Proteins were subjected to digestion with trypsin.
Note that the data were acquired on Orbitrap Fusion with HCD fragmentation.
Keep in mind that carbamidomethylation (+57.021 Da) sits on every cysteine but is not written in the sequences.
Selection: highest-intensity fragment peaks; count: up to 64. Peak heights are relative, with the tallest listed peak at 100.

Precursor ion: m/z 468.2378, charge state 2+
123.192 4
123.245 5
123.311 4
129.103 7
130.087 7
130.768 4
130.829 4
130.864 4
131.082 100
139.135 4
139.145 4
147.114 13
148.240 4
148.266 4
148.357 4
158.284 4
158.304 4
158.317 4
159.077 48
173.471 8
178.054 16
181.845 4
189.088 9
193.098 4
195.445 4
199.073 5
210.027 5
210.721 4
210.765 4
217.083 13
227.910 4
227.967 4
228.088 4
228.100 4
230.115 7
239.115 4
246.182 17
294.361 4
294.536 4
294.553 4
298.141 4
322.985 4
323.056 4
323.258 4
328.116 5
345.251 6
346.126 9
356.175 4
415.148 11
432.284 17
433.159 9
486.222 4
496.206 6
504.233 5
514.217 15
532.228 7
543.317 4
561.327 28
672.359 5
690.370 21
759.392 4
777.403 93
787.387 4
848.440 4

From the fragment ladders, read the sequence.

Charge 2+ and m/z 468.2378 put the neutral mass of the precursor at 934.461 Da.

y series read C-terminus first; origin at water plus a proton (19.018):
y1 147.114: +128.096 = K
y2 246.182: +99.068 = V
y3 345.251: +99.069 = V
y4 432.284: +87.033 = S
y5 561.327: +129.043 = E
y6 690.370: +129.043 = E
y7 777.403: +87.033 = S
y8 848.440: +71.037 = A
Mass difference, last y ion to MH+: 87.03 = S

SASEESVVK, calculated mass 934.461 Da, is the peptide that was matched.

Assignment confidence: 99%
Matched peaks:
  131.082 a2
  777.403 y7
  159.077 b2
  561.327 y5
  690.370 y6
  432.284 y4
  246.182 y2
  217.083 internal-SE
  147.114 y1
  346.126 internal-SEE
  189.088 internal-SE-CO
  433.159 internal-SEES
  129.103 y1-H2O
  130.087 y1-NH3
  345.251 y3
  672.359 y6-H2O
  199.073 internal-SE-H2O
  328.116 internal-SEE-H2O
  228.100 b3-H2O
  759.392 y7-H2O
  543.317 y5-H2O
  848.440 y8